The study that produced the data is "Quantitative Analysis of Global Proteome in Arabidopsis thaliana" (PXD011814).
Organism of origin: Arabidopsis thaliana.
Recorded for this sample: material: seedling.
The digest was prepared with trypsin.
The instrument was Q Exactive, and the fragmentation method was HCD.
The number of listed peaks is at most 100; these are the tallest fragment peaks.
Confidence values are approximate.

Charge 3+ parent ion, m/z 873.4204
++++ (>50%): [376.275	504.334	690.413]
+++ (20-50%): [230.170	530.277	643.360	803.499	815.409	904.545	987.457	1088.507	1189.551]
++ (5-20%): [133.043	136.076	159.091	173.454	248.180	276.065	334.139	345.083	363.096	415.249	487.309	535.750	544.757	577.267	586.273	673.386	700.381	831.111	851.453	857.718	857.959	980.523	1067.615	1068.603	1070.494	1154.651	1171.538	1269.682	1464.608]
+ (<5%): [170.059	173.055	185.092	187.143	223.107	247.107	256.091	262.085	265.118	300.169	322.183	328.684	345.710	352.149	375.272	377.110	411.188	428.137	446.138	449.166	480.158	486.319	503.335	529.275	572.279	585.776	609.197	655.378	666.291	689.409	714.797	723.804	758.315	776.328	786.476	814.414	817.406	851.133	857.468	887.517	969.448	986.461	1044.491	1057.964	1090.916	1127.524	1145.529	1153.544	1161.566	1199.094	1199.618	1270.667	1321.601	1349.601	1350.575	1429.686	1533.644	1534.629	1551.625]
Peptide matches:
1) (tmt)-GGADLGN(deam)GDTTC(cam)DSYTLWQK(tmt) (0.99)
Mods: a TMT 6/10/11-plex tag on the N-terminus, deamidation on N7, carbamidomethylation on C12 and a TMT 6/10/11-plex tag on K20; Molecular formula: C106[13C]8H174N26[15N]2O40S; Precursor error: +0.8 ppm; Intensity explained: 74%; Bond coverage: 15 of 19; Residues whose order the peaks leave open: G1-A3, G8-D9, C12-D13
Peak identities: 133.043 imm. C(cam), 136.076 imm. Y, 159.091 imm. W, 173.055 internal GN(deam), 230.170 tag ion, 247.107 internal YT-H2O, 262.085 internal TC(cam), 265.118 internal YT, 276.065 internal C(cam)D, 300.169 internal LW, 334.139 internal SYT-H2O, 345.083 internal C(cam)DS-H2O, 345.710 y3^2, 352.149 internal SYT, 363.096 internal C(cam)DS, 376.275 y1, 377.110 internal TC(cam)D, 415.249 b3, 487.309 y2-NH3, 504.334 y2, 529.275 internal TLWQ, 530.277 b4, 643.360 b5, 673.386 y3-NH3, 690.413 y3, 700.381 b6, 786.476 y4-NH3, 803.499 y4, 815.409 b7, 887.517 y5-NH3, 904.545 y5, 969.448 b9-H2O, 987.457 b9, 1067.615 y6, 1070.494 b10-H2O, 1088.507 b10, 1171.538 b11-H2O, 1189.551 b11, 1429.686 y9, 1464.608 b13, 1533.644 b14-H2O